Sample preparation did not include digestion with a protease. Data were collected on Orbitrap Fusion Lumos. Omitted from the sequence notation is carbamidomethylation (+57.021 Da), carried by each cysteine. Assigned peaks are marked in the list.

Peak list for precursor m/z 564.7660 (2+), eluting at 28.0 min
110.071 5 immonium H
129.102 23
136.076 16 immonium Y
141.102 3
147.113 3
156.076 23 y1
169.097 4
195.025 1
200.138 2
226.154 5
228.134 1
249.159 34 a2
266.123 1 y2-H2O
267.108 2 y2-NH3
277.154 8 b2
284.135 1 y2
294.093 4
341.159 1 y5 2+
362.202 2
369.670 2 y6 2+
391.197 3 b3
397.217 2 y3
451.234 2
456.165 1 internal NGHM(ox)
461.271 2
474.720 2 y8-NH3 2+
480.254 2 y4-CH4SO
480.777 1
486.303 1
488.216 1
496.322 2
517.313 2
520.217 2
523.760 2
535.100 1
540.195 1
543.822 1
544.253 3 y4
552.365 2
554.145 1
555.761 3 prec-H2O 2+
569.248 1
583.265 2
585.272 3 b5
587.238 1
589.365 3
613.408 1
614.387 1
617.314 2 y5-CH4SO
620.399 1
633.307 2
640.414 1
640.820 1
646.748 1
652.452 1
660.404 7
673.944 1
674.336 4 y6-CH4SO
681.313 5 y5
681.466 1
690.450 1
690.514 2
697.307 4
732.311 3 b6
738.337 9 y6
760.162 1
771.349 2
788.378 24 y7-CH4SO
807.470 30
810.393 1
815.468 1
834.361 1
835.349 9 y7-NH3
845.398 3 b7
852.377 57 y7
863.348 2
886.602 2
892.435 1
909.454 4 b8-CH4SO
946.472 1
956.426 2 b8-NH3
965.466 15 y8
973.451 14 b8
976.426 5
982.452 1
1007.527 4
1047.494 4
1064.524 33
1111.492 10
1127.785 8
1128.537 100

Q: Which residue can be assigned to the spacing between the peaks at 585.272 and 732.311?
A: Delta = 147.039; match: methionine (M) with oxidation (residue mass 147.035).

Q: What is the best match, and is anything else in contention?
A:
1) YINGHM(ox)LQH, probability 0.99